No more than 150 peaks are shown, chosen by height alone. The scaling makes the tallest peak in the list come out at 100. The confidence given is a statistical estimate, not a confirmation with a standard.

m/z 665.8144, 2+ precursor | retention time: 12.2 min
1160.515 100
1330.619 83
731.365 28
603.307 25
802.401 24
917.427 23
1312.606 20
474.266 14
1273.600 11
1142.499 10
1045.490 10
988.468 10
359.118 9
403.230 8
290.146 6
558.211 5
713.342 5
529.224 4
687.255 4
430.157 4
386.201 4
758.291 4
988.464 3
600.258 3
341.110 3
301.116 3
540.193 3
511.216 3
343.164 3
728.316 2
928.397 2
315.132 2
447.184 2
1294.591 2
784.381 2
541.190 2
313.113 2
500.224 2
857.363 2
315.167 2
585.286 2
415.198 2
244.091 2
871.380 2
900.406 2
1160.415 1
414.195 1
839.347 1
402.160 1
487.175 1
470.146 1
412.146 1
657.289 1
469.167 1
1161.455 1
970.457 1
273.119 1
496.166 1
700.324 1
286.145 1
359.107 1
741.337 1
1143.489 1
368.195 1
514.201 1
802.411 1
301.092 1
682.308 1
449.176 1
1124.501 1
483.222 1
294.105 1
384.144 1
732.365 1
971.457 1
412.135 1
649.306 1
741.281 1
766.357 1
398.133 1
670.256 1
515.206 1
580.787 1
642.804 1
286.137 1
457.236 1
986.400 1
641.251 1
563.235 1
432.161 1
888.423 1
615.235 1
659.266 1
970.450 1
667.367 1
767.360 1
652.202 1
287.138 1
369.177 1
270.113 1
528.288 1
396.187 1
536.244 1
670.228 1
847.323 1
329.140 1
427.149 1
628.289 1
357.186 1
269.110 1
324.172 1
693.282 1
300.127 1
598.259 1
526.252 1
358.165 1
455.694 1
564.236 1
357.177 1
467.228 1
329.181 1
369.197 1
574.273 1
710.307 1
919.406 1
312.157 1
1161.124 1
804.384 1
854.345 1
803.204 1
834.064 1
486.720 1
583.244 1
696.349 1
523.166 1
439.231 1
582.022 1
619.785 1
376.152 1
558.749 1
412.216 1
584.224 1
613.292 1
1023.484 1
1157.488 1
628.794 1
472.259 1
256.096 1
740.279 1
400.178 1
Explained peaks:
y2 +DR	290.146
y3 +L	403.230
y4 +A	474.266
y5 +E	603.307
y6 +Q	731.365
y7 +A	802.401
y8 +D	917.427
y9 +A	988.468
y10 +G	1045.490
y11 +N(deam)	1160.515
y12 +I	1273.600
b3 +GIN(deam)	286.137
b4 +G	343.164
b5 +A	414.195
b6 +D	529.224
b7 +A	600.258
b8 +Q	728.316
b9 +E	857.363
b10 +A	928.397
y2-17	273.119
y3-17	386.201
y4-17	457.236
y6-18^2	357.186
y8-17	900.406
y9-18	970.457
y11-18	1142.499
y12-18^2	628.289
b3-17	269.110
b5-18	396.187
b6-18	511.216
b8-18	710.307
b9-18	839.347
b11-18	1023.484
a4	315.167
a8	700.324
precursor	1330.619
internal N(deam)GA	244.091
internal IN(deam)GA	357.177
internal N(deam)GAD	359.118
y12-18^2 13C	628.794
y6 13C	732.365
y9-18 13C	971.457
Suggested sequence: GIN(deam)GADAQEALDR
Assignment confidence: high
Mods: deamidation on N3
Calculated monoisotopic mass: 1329.6161 Da
Cleavages seen: 11 of 12
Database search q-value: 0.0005
Protein's organism: Akkermansia muciniphila
Order not fixed by the main ion series: D12-R13

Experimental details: Sample: Akkermansia muciniphila ATCC BAA-835. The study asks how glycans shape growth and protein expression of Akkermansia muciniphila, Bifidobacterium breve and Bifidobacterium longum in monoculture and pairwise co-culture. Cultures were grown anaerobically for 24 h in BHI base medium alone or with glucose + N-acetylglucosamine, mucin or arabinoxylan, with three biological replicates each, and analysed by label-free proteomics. Cell pellets lysed in 8 M urea, reduced, FASP alkylation and trypsin digestion, C18 ZipTip desalting; nanoElute C18 (25 cm Aurora) separation on a timsTOF Pro in positive DDA-PASEF mode; spectral counting (NSAF) quantification. The sample: strain: ATCC BAA-835; treatment: monoculture; medium: BHI base medium; material: cell pellet; time: 24 h. The peptides come from proteins digested with trypsin. What were the spectra measured on? timsTOF Pro.